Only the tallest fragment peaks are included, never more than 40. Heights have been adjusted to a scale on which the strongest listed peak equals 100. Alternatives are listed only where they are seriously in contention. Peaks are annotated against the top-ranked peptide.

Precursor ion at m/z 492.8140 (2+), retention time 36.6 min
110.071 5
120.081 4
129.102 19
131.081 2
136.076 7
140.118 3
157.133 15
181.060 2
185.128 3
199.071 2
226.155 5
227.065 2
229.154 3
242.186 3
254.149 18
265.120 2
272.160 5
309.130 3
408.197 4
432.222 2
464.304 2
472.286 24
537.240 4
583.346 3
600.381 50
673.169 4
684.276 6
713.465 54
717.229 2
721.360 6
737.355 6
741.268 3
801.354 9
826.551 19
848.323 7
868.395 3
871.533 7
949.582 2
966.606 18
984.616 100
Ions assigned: [(229.154, "y2 +PL"), (472.286, "y4 +SR"), (713.465, "y6 +LK"), (826.551, "y7 +I"), (464.304, "y8^2 +T"), (272.160, "b3 +GTI"), (254.149, "b3-18"), (583.346, "b6-17"), (131.081, "a2"), (984.616, "parent"), (242.186, "int LK")]
Best hit: GTILKSRPL (0.99)
Modified residues: none | Calculated mass: 983.6128 Da | Explained intensity: 53% | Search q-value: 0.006 | Observed mass: 983.613 Da | Order not shown by the fragments: L4-K5, S6-R7, P8-L9

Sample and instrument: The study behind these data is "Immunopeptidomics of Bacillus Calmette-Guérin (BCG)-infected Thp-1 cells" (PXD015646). Which protease was used? None; the peptides were measured undigested. Acquired on Orbitrap Fusion Lumos.